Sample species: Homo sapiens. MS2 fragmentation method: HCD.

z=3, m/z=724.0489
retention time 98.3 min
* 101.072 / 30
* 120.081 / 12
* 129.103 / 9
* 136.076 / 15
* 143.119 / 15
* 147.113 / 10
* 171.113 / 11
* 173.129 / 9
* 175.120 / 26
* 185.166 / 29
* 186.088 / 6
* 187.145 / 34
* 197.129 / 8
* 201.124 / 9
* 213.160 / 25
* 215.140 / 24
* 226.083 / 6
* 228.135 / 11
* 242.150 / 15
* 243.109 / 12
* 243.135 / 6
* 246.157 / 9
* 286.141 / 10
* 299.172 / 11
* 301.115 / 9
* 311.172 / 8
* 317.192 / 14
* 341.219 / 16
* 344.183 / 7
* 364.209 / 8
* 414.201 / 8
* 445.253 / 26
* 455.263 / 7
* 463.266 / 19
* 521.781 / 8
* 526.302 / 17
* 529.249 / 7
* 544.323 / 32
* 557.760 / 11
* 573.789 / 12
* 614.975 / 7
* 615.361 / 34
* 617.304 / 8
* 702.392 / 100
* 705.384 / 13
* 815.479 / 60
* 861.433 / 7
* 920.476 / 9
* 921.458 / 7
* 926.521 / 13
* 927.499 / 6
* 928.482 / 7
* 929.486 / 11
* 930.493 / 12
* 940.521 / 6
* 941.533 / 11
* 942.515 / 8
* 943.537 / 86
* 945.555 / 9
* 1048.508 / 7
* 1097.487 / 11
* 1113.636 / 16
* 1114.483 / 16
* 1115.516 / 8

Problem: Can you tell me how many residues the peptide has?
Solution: The peptide has 21 residues.

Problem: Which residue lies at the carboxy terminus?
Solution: Arginine, written R.

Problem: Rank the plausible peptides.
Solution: IVQNASSDNQGIQLSAVQAAR
ID confidence: confident, 99%

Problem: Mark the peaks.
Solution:
- imm. Q, 101.07
- int. GI-CO, 143.12
- int. GI, 171.11
- int. LS-CO, 173.13
- y1, 175.12
- a2, 185.17
- int. NA, 186.09
- int. LS, 201.12
- b2, 213.16
- int. VQ, 228.14
- int. IQ, 242.15
- int. QN, 243.11
- y2, 246.16
- int. QGI, 299.17
- y3, 317.19
- b3, 341.22
- y4, 445.25
- b4, 455.26
- y9-H2O++, 463.27
- b5, 526.30
- y5, 544.32
- y6, 615.36
- y7, 702.39
- y8, 815.48
- y9, 943.54
- b11-NH3, 1097.49
- y11, 1113.64

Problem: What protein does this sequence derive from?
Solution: Importin subunit alpha-3 (KPNA4, O00629), residues 76 to 96.

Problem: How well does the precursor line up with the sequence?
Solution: theoretical_mz=724.0452; error=+5.1 ppm.